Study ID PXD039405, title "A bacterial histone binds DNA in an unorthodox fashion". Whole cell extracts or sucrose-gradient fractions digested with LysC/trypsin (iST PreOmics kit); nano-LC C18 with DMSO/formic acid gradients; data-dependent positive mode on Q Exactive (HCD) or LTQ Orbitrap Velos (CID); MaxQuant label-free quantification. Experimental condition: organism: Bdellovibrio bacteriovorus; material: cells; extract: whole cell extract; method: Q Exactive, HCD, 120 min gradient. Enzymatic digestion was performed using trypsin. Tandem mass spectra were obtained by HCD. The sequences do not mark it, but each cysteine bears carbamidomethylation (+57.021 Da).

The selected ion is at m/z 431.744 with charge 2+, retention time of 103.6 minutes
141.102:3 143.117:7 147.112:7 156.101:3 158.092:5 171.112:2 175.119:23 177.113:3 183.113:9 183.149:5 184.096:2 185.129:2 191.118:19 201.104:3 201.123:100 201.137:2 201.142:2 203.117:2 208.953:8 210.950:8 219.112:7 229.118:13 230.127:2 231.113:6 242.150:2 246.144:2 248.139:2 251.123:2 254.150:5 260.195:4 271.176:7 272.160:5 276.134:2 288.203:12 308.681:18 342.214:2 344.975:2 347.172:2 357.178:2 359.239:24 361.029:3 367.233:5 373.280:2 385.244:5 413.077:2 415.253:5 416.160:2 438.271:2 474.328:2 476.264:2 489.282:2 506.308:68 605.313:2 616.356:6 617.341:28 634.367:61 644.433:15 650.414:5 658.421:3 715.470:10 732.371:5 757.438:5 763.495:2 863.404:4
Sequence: DLQFALR (prob. 0.99)
Formula: C39H63N11O11
Theoretical neutral mass: 861.4709 Da
Backbone bonds with an ion: 5 of 6
Protein's organism: Bdellovibrio bacteriovorus
Stretches of unproven order: D1-L2
Peak assignments:
201.123: a2
506.308: y4
634.367: y5
617.341: y5-17
359.239: y3
175.119: y1
229.118: b2
288.203: y2
271.176: y2-17
158.092: y1-17
185.129: int(AL)
357.178: b3
342.214: y3-17
242.150: int(LQ)
489.282: y4-17
347.172: int(QFA)
Likely co-fragmented peptide: FAGLTLIK/2 at m/z 431.77, with y1 147.112, b2 219.112, y2 260.195, b3 276.134, y3 373.280, y4 474.328, y6 644.433, y7 715.470